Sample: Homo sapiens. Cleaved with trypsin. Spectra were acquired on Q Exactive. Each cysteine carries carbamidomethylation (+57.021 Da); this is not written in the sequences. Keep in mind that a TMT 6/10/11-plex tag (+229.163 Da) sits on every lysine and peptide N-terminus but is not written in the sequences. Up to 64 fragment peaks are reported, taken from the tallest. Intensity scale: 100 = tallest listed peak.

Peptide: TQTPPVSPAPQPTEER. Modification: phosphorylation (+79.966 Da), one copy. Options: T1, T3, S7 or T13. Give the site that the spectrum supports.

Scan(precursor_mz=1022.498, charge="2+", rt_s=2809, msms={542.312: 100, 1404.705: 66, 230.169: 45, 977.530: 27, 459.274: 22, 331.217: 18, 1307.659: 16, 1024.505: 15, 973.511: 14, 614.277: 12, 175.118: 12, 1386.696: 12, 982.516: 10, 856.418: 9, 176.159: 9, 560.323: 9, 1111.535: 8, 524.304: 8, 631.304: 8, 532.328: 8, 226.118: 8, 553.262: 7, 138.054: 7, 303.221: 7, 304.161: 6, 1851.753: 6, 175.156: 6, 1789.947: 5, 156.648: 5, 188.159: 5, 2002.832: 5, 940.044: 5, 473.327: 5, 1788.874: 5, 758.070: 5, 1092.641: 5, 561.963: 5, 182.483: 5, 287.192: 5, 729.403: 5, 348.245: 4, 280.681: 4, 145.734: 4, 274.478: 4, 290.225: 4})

Modification site T3, peptide TQT(ph)PPVSPAPQPTEER. Modification at T3 explains b1 at 331.217 and b2 at 459.274; modification at T1 does not. When tested against y10 at 1111.535, y12 at 1307.659 and y13 at 1404.705, the placement at T3 holds and the placement at S7 does not. y9 at 1024.505, y12 at 1307.659 and y13 at 1404.705 can be explained by T3 but not by T13.

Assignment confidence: 99%
Peak identities: b3-98 542.312 | y13 1404.705 | whole tag 230.169 | b2 459.274 | b1 331.217 | y12 1307.659 | y9 1024.505 | p-98(2+) 973.511 | y5-17 614.277 | y1 175.118 | y13-18 1386.696 | y7 856.418 | y10 1111.535 | y5 631.304 | int. PQ 226.118 | int. PQPTE 553.262 | a1 303.221 | y2 304.161